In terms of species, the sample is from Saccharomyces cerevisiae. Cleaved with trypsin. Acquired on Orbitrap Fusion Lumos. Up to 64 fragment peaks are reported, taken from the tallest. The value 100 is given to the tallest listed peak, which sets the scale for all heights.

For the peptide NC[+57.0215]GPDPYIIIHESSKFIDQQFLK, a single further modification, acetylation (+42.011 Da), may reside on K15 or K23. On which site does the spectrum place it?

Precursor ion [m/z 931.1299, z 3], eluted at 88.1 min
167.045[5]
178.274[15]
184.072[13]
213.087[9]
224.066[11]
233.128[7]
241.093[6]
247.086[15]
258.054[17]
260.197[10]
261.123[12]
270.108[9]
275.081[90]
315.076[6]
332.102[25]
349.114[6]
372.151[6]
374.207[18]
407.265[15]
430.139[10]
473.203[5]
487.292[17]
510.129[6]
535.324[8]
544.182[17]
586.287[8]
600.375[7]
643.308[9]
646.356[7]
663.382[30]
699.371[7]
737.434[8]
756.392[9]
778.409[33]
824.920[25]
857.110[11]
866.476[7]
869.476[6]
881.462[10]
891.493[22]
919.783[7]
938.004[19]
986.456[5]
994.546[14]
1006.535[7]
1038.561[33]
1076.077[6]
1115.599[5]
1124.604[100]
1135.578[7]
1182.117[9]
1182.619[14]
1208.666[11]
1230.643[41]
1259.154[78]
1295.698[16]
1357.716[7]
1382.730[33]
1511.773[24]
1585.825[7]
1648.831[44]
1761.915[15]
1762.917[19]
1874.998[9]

The modification is on K15: NC[+57.0215]GPDPYIIIHESSK[+42.0106]FIDQQFLK. ion(s): y5 at 663.382, y6 at 778.409 and y8 at 1038.561 | fits: K15 | does not fit: K23.

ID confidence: 90%
Assignments:
y2	260.197
y3	407.265
y4	535.324
y5	663.382
y6	778.409
y7	891.493
y8	1038.561
y9	1208.666
y10	1295.698
y11	1382.730
y12	1511.773
y12^2	756.392
y13	1648.831
y13^2	824.920
y14	1761.915
y14^2	881.462
y15	1874.998
y15^2	938.004
y16^2	994.546
y17^2	1076.077
y18^2	1124.604
y19^2	1182.117
y20^2	1230.643
y21^2	1259.154
b2	275.081
b3	332.102
b5	544.182
y5-17	646.356
y18-18^2	1115.599
b2-17	258.054
b3-17	315.076
a2	247.086
internal PD	213.087
internal PY-28	233.128
internal PY	261.123
internal GPD	270.108
internal DQQ	372.151
internal PYI	374.207
internal C[+57.0215]GPD	430.139
internal PDPY	473.203
internal PYII	487.292
internal PDPYI	586.287
internal PYIII	600.375
internal PDPYII	699.371
internal PYIIIH	737.434
y19^2+i	1182.619
y14+i	1762.917